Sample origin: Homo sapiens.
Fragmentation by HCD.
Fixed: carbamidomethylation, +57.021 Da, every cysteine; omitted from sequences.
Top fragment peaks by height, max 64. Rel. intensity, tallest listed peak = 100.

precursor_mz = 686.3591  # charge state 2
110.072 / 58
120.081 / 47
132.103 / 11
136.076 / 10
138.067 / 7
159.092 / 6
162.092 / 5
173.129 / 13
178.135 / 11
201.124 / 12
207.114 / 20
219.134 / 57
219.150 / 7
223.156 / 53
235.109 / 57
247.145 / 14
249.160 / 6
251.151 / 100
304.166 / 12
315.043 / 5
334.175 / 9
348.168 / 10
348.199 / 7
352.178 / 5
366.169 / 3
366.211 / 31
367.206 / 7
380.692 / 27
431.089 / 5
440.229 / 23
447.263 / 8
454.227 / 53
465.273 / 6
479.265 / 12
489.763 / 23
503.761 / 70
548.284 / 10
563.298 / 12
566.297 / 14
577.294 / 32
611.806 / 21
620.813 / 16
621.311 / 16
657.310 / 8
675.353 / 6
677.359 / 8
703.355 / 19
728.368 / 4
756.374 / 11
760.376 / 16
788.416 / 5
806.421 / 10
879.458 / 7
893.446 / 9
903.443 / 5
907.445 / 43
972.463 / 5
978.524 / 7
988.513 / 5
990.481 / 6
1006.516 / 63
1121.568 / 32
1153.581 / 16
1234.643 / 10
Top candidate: HLDLSHGFVFSL (99%)
Formula: C65H94N16O17
Theoretical neutral mass: 1370.6983 Da
Explained intensity: 81%
Source protein: Toll-like receptor 5 (TLR5, O60602)
Residues: 292-303
Species: Homo sapiens
Precursor neutral mass: 1370.704 Da
Order taken from the database: D3-L4
Assigned peaks: 110.072 is imm(H), 120.081 is imm(F), 132.103 is y1, 201.124 is y2-18, 207.114 is internal-FS-28, 219.134 is y2, 219.150 is internal-FV-28, 223.156 is a2, 235.109 is internal-FS, 247.145 is internal-FV, 251.151 is b2, 304.166 is internal-GFV, 334.175 is internal-VFS, 348.168 is b3-18, 352.178 is b6(2+), 380.692 is b7(2+), 447.263 is y4-18, 454.227 is b8(2+), 465.273 is y4, 479.265 is b4, 503.761 is b9(2+), 548.284 is b5-18, 566.297 is b5, 577.294 is b10(2+), 611.806 is b11-18(2+), 620.813 is b11(2+), 621.311 is b11(2+) M+1, 677.359 is parent-18(2+), 703.355 is b6, 760.376 is b7, 788.416 is y7-18, 806.421 is y7, 893.446 is y8, 907.445 is b8, 978.524 is a9, 988.513 is b9-18, 1006.516 is b9, 1121.568 is y10, 1153.581 is b10, 1234.643 is y11